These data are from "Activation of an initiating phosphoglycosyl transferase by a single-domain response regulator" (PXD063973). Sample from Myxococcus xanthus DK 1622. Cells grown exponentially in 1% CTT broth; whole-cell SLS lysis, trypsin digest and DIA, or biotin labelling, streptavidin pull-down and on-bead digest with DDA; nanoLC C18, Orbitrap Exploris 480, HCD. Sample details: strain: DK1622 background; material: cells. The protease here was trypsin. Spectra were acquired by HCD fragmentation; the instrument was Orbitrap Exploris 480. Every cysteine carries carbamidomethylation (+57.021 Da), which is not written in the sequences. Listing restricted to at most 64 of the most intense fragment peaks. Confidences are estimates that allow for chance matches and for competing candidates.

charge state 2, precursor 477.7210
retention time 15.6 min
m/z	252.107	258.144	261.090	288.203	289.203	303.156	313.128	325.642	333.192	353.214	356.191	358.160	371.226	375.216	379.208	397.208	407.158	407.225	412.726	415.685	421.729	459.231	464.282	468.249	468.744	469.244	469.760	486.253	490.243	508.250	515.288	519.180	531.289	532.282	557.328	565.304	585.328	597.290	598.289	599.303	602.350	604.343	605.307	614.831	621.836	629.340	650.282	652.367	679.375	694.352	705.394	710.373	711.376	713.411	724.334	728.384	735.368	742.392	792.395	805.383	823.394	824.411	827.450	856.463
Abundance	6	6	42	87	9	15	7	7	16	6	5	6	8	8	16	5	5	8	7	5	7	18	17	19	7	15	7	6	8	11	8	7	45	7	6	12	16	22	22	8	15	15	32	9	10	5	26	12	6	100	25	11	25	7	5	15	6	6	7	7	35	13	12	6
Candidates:
* MEYGADIR - 95%
Mods: none; Elemental formula: C40H63N11O14S; Error: -0.2 ppm; Explained intensity: 34%; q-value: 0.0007; Protein: Uncharacterized protein (MXAN_4430, Q1D422); Residues: 89-96; Protein's organism: Myxococcus xanthus; Precursor neutral mass: 953.427 Da
Fragment matches: {"y6": 694.352, "y2": 288.203, "y5": 531.289, "b2": 261.090, "y7": 823.394, "y7-18": 805.383, "int. YGAD": 407.158}